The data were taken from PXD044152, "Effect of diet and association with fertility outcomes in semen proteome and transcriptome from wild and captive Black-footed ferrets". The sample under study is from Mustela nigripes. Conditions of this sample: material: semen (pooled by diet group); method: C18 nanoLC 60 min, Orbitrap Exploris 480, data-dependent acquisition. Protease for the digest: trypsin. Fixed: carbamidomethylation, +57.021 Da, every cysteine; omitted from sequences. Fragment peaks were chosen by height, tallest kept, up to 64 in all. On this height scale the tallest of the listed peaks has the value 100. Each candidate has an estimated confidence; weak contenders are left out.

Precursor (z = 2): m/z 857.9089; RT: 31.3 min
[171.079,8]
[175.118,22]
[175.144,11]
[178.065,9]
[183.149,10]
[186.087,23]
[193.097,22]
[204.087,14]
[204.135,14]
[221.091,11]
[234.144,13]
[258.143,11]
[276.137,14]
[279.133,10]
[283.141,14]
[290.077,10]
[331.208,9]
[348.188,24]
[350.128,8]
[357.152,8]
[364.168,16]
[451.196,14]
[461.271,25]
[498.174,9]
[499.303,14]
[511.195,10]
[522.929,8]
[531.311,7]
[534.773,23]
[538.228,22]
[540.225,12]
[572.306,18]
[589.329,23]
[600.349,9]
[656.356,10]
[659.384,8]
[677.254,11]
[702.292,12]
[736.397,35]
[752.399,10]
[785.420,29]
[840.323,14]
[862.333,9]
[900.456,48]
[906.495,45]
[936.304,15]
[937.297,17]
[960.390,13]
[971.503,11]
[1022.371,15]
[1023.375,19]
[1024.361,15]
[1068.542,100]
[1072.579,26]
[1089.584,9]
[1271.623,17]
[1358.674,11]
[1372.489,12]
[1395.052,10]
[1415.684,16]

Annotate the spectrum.
y2: 234.144
y3: 348.188
y4: 461.271
y5: 589.329
y6: 736.397
y8: 906.495
y11: 1271.623
y12: 1358.674
y13: 1415.684
b2: 186.087
b4: 357.152
y5-NH3: 572.306

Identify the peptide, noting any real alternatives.
NANGSSDYGLFQLNSK (firm, 99%)

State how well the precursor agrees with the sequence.
m/z (calc) = 857.9052; error = +4.3 ppm.